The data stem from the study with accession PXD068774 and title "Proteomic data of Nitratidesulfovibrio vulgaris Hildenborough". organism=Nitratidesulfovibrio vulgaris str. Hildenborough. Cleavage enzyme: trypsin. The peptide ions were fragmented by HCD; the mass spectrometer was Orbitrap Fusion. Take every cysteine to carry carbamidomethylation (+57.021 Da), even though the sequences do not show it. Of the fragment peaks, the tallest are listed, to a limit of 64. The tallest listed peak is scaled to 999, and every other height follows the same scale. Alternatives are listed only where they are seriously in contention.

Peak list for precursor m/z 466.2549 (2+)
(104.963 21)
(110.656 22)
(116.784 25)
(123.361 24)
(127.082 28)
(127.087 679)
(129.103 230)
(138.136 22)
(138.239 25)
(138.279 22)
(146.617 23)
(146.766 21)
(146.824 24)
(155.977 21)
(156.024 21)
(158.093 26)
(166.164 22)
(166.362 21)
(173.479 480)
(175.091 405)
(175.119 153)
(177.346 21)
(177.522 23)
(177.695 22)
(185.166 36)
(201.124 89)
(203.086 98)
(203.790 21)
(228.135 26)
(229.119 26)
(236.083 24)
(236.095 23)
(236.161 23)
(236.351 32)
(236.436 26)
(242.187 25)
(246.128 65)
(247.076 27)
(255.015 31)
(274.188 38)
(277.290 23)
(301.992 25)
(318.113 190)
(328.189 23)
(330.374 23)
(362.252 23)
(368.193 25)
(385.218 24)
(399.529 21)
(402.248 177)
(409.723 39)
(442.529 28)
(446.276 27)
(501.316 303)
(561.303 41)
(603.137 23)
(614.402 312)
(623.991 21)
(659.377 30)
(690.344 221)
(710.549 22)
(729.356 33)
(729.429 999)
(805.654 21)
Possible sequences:
#1 AMDLVQVR (high)
PTMs: none; Elemental formula: C39H70N12O12S; Precursor error: -0.5 ppm; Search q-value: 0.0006; Source protein: UDP-glucose/GDP-mannose dehydrogenase family protein (DVU_3176, Q725J7); Precursor neutral mass: 930.495 Da; Stretches of unproven order: A1-M2
Fragment annotation:
ion	m/z
y6	729.43
a2	175.09
y5	614.40
y4	501.32
b3	318.11
y3	402.25
y1	175.12
b2	203.09
int. DL-CO	201.12
y2	274.19
int. MD	247.08
y1-NH3	158.09
int. VQ	228.14
int. DL	229.12
y3-NH3	385.22
int. DLV	328.19